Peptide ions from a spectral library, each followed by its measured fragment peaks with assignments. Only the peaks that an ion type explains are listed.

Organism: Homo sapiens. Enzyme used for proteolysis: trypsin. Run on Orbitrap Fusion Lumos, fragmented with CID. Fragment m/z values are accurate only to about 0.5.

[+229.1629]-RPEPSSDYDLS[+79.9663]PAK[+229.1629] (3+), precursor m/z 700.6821
BEGIN PEAKS
376.24 (0.264) y1
386.38 (0.034) b1
447.27 (0.089) y2
499.83 (0.543) b7++
544.29 (0.524) y3
581.32 (0.065) b8++
613.45 (0.092) y4-H3PO4
638.87 (0.890) b9++
691.52 (0.147) b4-H2O
711.36 (0.053) y4
726.54 (0.264) y5-H3PO4
729.82 (1.000) b11-H3PO4++
824.41 (0.056) y5
1004.62 (0.134) y7-H3PO4
1276.71 (0.035) b9
END PEAKS
P(correct): 0.99

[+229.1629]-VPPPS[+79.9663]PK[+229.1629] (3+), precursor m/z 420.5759
BEGIN PEAKS
213.94 (0.251) b2++
237.41 (0.292) y2++
310.99 (0.022) b4++
329.54 (1.000) b1
345.42 (0.105) b5-H3PO4++
376.41 (0.281) y1
377.34 (0.027) y1 isotope
417.39 (0.117) y6-H3PO4++
426.47 (0.141) b2
466.31 (0.128) y6++
473.46 (0.128) y2
523.36 (0.030) b3
542.41 (0.029) y3-H3PO4
737.44 (0.030) y4
END PEAKS
P(correct): 0.99

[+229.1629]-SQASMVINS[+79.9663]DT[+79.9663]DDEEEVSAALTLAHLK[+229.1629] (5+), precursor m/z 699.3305
BEGIN PEAKS
376.34 (0.064) y1
417.26 (0.084) a2 or b6++
456.47 (0.165) y6++
489.31 (0.062) y2
513.07 (0.251) y7++
516.31 (0.027) b3
548.57 (0.481) y8++
584.20 (0.419) y9++
603.34 (0.038) b4
626.40 (0.052) y3
627.66 (1.000) y10++
734.26 (0.106) b5
741.76 (0.167) y12++
833.34 (0.114) b6
834.37 (0.055) b6 isotope
850.02 (0.205) y20+++
887.70 (0.120) y21+++
893.06 (0.061) b14-H3PO4++
957.63 (0.044) b15-H3PO4++
1022.30 (0.118) b16-H3PO4++
END PEAKS
P(correct): 0.90
Competing matches: [+229.1629]-SQASMVINS[+79.9663]DTDDEEEVS[+79.9663]AALTLAHLK[+229.1629], 0.05

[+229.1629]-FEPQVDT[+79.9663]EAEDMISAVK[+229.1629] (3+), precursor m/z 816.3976
BEGIN PEAKS
376.32 (0.301) y1
475.29 (0.433) y2
476.33 (0.080) y2 isotope
506.27 (0.061) b2
507.40 (0.015) b2 isotope
546.45 (0.169) y3
547.54 (0.029) y3 isotope
579.27 (0.046) b8-H3PO4++
615.06 (0.044) b9-H3PO4++
633.37 (0.296) y4
634.35 (0.057) y4 isotope
663.99 (0.103) b9++
728.42 (0.092) b10++ or y5-H2O
736.80 (0.047) b11-H3PO4++
746.47 (0.055) y5
747.57 (0.022) y5 isotope
830.34 (0.056) b5
831.48 (0.020) b5 isotope
851.15 (0.164) b12++
908.14 (1.000) b13++
942.68 (0.201) b14-H2O++
951.56 (0.241) b14++
978.20 (0.783) b15-H2O++
1036.80 (0.685) b16++
1255.57 (0.033) b8
1256.57 (0.014) b8 isotope
1326.52 (0.022) b9
1455.63 (0.010) b10
1570.69 (0.020) b11
END PEAKS
P(correct): 0.99

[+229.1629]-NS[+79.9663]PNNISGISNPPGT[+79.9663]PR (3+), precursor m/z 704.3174
BEGIN PEAKS
272.17 (0.214) y2
352.70 (0.241) y6++
412.29 (0.104) y4-H3PO4
538.30 (0.420) y10++ or b8-H2O++
603.79 (0.676) b9++
606.30 (0.804) y6-H3PO4
647.29 (0.183) b10++
655.16 (1.000) b11-H3PO4++
695.41 (0.351) y13++ or b11-H2O++
818.30 (0.284) y7
819.44 (0.113) y7 isotope
836.42 (0.110) b5
905.27 (0.157) y8
949.27 (0.194) b6
1407.79 (0.140) b11
END PEAKS
P(correct): 0.98